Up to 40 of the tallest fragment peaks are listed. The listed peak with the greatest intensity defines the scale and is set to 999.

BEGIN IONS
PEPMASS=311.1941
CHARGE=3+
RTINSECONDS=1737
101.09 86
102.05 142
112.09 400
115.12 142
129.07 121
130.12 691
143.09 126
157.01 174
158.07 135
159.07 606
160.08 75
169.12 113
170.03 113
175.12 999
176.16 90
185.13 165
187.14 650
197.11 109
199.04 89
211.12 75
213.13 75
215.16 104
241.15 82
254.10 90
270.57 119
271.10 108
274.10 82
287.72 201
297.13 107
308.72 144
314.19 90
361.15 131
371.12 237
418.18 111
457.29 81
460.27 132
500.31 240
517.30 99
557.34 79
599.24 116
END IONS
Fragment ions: y1 = 175.12, y4 = 517.30, y5++ = 308.72, y2-NH3 = 314.19, b2-H2O = 185.13
Call: TTIVSVRR
Reliability: 95%
Formula: C39H74N14O12
Explained intensity: 20%
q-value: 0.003
Taxon: Escherichia coli
Order taken from the database: T1-I3, S5-R7

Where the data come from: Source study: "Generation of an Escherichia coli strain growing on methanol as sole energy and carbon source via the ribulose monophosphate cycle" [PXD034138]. Material from Escherichia coli was analysed. The study compares the proteome of an ancestral methanol-dependent Escherichia coli strain (BW25113 ΔfrmA ΔtpiA expressing mdh, hps and phi) grown on methanol plus pyruvate with that of an evolved synthetic methylotroph grown on methanol alone. Five biological replicate cultures per strain were harvested at mid-exponential phase and analysed by label-free proteomics. The sample: material: cells. Peptides were generated by digestion with trypsin. Which instrument? Orbitrap Fusion Lumos. Fragment masses are of low resolution, good to about 0.5 m/z.